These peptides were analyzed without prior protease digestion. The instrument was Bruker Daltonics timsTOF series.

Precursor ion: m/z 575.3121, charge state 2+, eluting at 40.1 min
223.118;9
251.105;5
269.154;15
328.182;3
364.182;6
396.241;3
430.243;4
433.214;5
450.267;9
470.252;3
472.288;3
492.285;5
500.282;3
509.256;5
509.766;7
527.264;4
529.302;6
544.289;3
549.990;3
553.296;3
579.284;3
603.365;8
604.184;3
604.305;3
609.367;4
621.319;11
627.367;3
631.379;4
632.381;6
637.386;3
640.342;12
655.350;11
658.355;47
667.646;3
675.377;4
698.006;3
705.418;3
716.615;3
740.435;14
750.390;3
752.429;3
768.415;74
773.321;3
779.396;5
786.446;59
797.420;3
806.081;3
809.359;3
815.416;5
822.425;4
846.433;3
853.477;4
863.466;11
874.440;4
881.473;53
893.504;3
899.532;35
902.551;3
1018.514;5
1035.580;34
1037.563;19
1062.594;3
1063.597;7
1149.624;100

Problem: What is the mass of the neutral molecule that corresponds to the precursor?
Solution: Taking the proton mass 1.00728 off the m/z and then multiplying by 2 gives 1148.610 Da.

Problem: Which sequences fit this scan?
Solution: {"SYLKEFIHI": "99%"}

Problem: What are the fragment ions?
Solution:
- 269.15: y2
- 529.30: y4
- 658.36: y5
- 786.45: y6
- 899.53: y7
- 450.27: y7^2+
- 1062.59: y8
- 251.11: b2
- 364.18: b3
- 492.29: b4
- 621.32: b5
- 881.47: b7
- 1018.51: b8
- 509.77: b8^2+
- 640.34: y5-18
- 604.31: b5-17
- 750.39: b6-18
- 863.47: b7-18
- 853.48: a7
- 1149.62: parent
- 527.26: EFIH internal

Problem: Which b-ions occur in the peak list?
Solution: b2, b3, b4, b5, b7 and b8.